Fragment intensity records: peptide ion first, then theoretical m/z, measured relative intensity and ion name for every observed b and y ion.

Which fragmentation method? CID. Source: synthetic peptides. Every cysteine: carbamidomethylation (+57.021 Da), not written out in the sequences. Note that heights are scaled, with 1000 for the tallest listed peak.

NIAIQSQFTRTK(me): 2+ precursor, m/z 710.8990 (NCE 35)
1260.670 (int. 140) [b11] 1193.664 (int. 670) [y10]
1159.622 (int. 220) [b10] 1122.627 (int. 550) [y9]
1009.543 (int. 980) [y8] 1003.521 (int. 60) [b9]
902.473 (int. 70) [b8] 881.484 (int. 860) [y7]
794.452 (int. 170) [y6] 755.405 (int. 70) [b7]
666.393 (int. 730) [y5] 653.878 (int. 520) [y11²⁺]
630.838 (int. 70) [b11²⁺] 627.346 (int. 70) [b6]
597.336 (int. 1000) [y10²⁺] 580.315 (int. 90) [b10²⁺]
561.817 (int. 380) [y9²⁺] 540.314 (int. 200) [b5]
519.325 (int. 250) [y4] 505.275 (int. 180) [y8²⁺]
441.246 (int. 70) [y7²⁺] 418.277 (int. 140) [y3]
412.255 (int. 150) [b4] 397.730 (int. 90) [y6²⁺]
299.171 (int. 630) [b3] 262.176 (int. 150) [y2]
228.134 (int. 310) [b2]

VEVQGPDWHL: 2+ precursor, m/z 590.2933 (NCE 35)
1080.511 (int. 20) [y9] 951.468 (int. 420) [y8]
911.426 (int. 30) [b8] 852.400 (int. 290) [y7]
725.346 (int. 400) [b7] 724.341 (int. 1000) [y6]
667.320 (int. 310) [y5] 570.267 (int. 10) [y4]
540.759 (int. 50) [y9²⁺] 524.746 (int. 320) [b9²⁺]
513.267 (int. 130) [b5] 476.238 (int. 650) [y8²⁺]
456.245 (int. 290) [b4] 455.240 (int. 190) [y3]
426.704 (int. 60) [y7²⁺] 328.187 (int. 270) [b3]
269.161 (int. 30) [y2] 229.118 (int. 460) [b2]

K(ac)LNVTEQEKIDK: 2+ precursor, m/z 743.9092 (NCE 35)
1340.706 (int. 270) [b11] 1316.706 (int. 50) [y11]
1225.679 (int. 310) [b10] 1203.622 (int. 770) [y10]
1112.595 (int. 70) [b9] 1089.579 (int. 300) [y9]
990.510 (int. 1000) [y8] 984.500 (int. 140) [b8]
889.463 (int. 240) [y7] 855.457 (int. 40) [b7]
760.420 (int. 110) [y6] 727.398 (int. 130) [b6]
670.856 (int. 170) [b11²⁺] 658.856 (int. 130) [y11²⁺]
632.361 (int. 90) [y5] 613.343 (int. 50) [b10²⁺]
602.314 (int. 280) [y10²⁺] 598.356 (int. 60) [b5]
556.801 (int. 50) [b9²⁺] 503.319 (int. 180) [y4]
497.308 (int. 240) [b4] 495.759 (int. 20) [y8²⁺]
445.235 (int. 20) [y7²⁺] 428.232 (int. 20) [b7²⁺]
398.240 (int. 300) [b3] 380.714 (int. 20) [y6²⁺]
375.224 (int. 130) [y3] 284.197 (int. 180) [b2]
262.140 (int. 100) [y2]